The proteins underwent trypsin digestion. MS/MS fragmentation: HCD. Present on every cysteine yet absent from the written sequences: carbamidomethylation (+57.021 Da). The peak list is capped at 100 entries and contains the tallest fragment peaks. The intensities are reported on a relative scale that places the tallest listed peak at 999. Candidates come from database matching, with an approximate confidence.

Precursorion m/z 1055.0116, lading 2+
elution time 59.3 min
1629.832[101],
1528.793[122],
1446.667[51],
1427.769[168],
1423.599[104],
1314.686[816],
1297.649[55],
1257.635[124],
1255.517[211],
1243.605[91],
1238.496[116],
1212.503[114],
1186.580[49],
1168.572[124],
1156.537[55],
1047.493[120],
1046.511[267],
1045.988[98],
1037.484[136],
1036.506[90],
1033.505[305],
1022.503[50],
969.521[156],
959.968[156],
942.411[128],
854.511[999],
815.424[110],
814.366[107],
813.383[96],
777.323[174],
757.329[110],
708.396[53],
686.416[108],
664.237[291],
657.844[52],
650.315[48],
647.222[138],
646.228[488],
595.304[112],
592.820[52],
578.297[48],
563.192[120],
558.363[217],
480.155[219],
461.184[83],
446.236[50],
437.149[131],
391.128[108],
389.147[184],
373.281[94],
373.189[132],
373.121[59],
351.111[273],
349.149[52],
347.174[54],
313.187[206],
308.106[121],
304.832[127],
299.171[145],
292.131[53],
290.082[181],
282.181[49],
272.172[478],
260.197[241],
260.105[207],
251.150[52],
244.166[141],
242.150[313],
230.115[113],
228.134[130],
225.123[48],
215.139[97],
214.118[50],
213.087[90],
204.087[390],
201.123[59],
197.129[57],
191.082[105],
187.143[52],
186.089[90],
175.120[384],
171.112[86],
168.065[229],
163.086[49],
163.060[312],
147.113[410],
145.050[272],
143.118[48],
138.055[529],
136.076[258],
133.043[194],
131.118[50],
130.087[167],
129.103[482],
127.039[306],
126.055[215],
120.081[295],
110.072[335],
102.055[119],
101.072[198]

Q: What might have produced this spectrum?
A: [+43.0058]-FCETTIGCKDPAQGQLLK - very strong, 99%

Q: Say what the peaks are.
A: 101.072 -> imm(Q) | 102.055 -> imm(E) | 120.081 -> imm(F) | 129.103 -> y1-18 | 130.087 -> y1-17 | 133.043 -> imm(C(cam)) | 147.113 -> y1 | 163.086 -> a1 | 191.082 -> b1 | 260.197 -> y2 | 299.171 -> internal GQL | 351.111 -> b2 | 373.121 -> internal CET-18 | 373.281 -> y3 | 391.128 -> internal CET | 461.184 -> internal GCKD | 480.155 -> b3 | 558.363 -> y5 | 563.192 -> b4-18 | 657.844 -> y12^2 | 664.237 -> b5-18 | 686.416 -> y6 | 777.323 -> b6-18 | 815.424 -> y15^2 | 854.511 -> y8 | 959.968 -> y17^2 | 1046.511 -> parent-17^2 | 1238.496 -> b10-17 | 1255.517 -> b10 | 1297.649 -> y12-17 | 1314.686 -> y12 | 1423.599 -> b12 | 1427.769 -> y13 | 1528.793 -> y14

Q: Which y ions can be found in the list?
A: y1, y2, y3, y5, y6, y8, y12, y13, y14, y15 and y17.

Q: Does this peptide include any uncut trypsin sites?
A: 1, on the C-terminal side of K9.

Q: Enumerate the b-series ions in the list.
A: b1, b2, b3, b10 and b12.

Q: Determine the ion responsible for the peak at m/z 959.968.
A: mz=959.968; ion=y17^2; description=the last 17 residues (CETTIGCKDPAQGQLLK), charge 2+